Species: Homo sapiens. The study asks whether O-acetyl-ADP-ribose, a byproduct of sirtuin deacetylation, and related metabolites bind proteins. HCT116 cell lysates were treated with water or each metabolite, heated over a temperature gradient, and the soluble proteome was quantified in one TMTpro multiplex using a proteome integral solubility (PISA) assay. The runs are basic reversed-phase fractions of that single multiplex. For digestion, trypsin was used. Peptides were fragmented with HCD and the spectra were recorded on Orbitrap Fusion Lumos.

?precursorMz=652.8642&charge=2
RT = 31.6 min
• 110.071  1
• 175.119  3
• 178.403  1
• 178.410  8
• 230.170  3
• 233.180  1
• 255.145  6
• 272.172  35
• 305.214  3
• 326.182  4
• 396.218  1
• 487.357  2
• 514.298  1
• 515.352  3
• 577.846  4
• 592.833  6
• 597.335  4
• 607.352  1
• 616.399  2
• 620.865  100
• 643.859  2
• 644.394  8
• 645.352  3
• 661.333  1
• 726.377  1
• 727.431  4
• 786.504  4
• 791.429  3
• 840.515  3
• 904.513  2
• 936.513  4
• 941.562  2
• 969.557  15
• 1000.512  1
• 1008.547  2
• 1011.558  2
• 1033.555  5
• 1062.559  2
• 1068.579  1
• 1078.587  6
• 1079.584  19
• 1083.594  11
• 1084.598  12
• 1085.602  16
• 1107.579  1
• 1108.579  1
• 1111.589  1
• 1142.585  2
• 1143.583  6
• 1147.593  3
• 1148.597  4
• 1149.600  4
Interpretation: [TMTpro]-PLEM[Oxidation]IEPR
Probability: 0.99
Molecular formula: C51[13C]7H98N12[15N]2O17S; Monoisotopic mass: 1303.7131 Da; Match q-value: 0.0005; Protein: Small ribosomal subunit protein uS9 (RPS16, P62249); Residues: 38-45; Measured neutral mass: 1303.714 Da
Ion assignments:
• 110.071  1 n/a
• 175.119  3 y1
• 178.403  1 n/a
• 178.410  8 n/a
• 230.170  3 n/a
• 233.180  1 n/a
• 255.145  6 y2-NH3
• 272.172  35 y2
• 305.214  3 cleaved tag
• 326.182  4 n/a
• 396.218  1 n/a
• 487.357  2 a2
• 514.298  1 y4
• 515.352  3 b2
• 577.846  4 n/a
• 592.833  6 n/a
• 597.335  4 y5-CH4SO
• 607.352  1 n/a
• 616.399  2 a3
• 620.865  100 p-CH4SO++
• 643.859  2 p-H2O++
• 644.394  8 b3
• 645.352  3 n/a
• 661.333  1 y5
• 726.377  1 y6-CH4SO
• 727.431  4 b4-CH4SO
• 786.504  4 n/a
• 791.429  3 b4
• 840.515  3 b5-CH4SO
• 904.513  2 b5
• 936.513  4 n/a
• 941.562  2 n/a
• 969.557  15 b6-CH4SO
• 1000.512  1 n/a
• 1008.547  2 n/a
• 1011.558  2 n/a
• 1033.555  5 b6
• 1062.559  2 n/a
• 1068.579  1 n/a
• 1078.587  6 n/a
• 1079.584  19 n/a
• 1083.594  11 n/a
• 1084.598  12 n/a
• 1085.602  16 n/a
• 1107.579  1 n/a
• 1108.579  1 n/a
• 1111.589  1 n/a
• 1142.585  2 n/a
• 1143.583  6 n/a
• 1147.593  3 n/a
• 1148.597  4 n/a
• 1149.600  4 n/a